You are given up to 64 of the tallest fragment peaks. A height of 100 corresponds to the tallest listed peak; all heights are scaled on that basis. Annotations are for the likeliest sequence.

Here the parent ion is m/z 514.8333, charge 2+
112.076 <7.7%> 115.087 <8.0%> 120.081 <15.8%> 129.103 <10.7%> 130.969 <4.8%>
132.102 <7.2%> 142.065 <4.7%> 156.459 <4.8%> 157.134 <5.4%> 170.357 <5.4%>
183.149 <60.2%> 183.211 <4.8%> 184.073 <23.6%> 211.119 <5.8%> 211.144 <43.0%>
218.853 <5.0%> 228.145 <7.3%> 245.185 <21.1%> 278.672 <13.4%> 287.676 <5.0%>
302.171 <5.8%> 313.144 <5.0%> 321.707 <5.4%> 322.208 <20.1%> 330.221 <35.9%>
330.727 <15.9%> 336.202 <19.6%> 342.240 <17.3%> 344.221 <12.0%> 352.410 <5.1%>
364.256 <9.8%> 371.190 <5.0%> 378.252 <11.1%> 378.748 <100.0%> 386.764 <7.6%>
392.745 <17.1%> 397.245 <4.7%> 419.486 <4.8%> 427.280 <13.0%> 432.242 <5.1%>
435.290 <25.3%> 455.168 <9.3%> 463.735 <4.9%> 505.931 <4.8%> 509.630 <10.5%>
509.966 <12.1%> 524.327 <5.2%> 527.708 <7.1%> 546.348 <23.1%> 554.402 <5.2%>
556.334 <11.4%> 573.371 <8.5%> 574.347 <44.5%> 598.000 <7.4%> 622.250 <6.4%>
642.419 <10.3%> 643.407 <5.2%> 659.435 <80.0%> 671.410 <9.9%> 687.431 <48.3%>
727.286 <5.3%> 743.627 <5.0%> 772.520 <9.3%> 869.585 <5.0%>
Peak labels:
- y(1), 132.102
- y(2), 245.185
- y(3), 342.240
- b(2), 228.145
- b(4), 427.280
- b(5), 574.347
- b(5)(2+), 287.676
- b(6), 687.431
- b(6)(2+), 344.221
- b(7)(2+), 392.745
- b(2)-NH3, 211.119
- b(5)-H2O, 556.334
- b(5)-H2O(2+), 278.672
- a(5), 546.348
- a(6), 659.435
- Imm-F, 120.081
Putative IDs:
  ARAKFIPLI (0.99)
Molecular formula: C50H85N13O10
Calculated mass: 1027.6542 Da
Mass error: -2.1 ppm
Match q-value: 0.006
Protein: RNA polymerase I-specific transcription initiation factor RRN3 (RRN3, Q9NYV6)
Position in protein: 412-420
Precursor neutral mass: 1027.652 Da
Residues the ladder does not order: A1-R2, A3-K4

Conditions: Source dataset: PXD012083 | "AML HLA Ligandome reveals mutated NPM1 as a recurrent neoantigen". Species sampled: Homo sapiens. Experimental condition: material: peripheral blood mononuclear cells; clinical group: acute myeloid leukemia; extract: HLA-bound peptides (immunoprecipitation). The experiment did not involve protease digestion of the sample. The experiment used HCD for fragmentation.